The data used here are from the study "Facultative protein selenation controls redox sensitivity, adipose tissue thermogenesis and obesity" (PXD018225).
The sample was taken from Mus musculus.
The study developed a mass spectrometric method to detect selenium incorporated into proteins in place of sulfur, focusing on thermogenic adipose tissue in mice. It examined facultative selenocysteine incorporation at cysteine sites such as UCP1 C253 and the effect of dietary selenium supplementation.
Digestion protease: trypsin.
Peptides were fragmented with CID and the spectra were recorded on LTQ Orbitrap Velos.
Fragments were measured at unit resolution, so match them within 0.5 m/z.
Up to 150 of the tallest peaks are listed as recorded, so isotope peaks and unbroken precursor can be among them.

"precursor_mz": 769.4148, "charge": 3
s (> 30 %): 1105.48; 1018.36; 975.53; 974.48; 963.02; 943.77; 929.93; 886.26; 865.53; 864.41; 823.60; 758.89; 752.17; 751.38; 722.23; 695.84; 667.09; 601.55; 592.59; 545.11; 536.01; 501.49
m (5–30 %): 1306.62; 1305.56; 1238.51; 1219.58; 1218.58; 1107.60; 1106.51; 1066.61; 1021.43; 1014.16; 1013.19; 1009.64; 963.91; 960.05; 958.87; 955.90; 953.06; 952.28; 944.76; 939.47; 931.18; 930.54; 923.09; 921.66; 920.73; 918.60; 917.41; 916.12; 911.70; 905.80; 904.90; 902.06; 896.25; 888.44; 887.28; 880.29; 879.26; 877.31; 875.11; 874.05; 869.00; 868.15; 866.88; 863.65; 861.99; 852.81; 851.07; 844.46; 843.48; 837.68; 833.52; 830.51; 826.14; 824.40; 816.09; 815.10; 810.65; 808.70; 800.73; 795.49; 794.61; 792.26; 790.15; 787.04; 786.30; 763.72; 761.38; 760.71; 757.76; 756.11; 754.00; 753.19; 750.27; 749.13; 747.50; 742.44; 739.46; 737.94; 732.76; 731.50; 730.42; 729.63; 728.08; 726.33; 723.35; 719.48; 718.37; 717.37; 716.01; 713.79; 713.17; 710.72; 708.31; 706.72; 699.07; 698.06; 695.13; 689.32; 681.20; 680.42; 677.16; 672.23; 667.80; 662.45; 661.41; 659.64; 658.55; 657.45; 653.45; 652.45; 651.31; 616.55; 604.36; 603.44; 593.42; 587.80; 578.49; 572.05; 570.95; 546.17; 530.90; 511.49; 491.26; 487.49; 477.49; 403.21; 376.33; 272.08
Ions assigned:
  272.08 y2
  403.21 y3
  501.49 b7^2
  545.11 b8^2
  601.55 b9^2
  667.09 b10^2
  695.84 b11^2
  717.37 y6
  718.37 y6+i
  722.23 y13^2
  751.38 b5
  795.49 b13^2
  830.51 y7
  864.41 b6
  865.53 b6+i
  917.41 y8
  974.48 y9
  1018.36 b17^2
  1066.61 b18^2
  1105.48 y10
  1106.51 y10+i
  1218.58 y11
  1219.58 y11+i
  1305.56 y12
  1306.62 y12+i
Putative peptide: (+229.16)-TTGYVIHSLMGSINSIMPR - 99%
PTMs: a TMT 6/10/11-plex tag on the N-terminus
Calculated mass: 2305.2125 Da
Protein: Very-long-chain 3-oxoacyl-CoA reductase (Hsd17b12, O70503)
Residues: 269-287
Organism: Mus musculus
Neutral mass: 2305.223 Da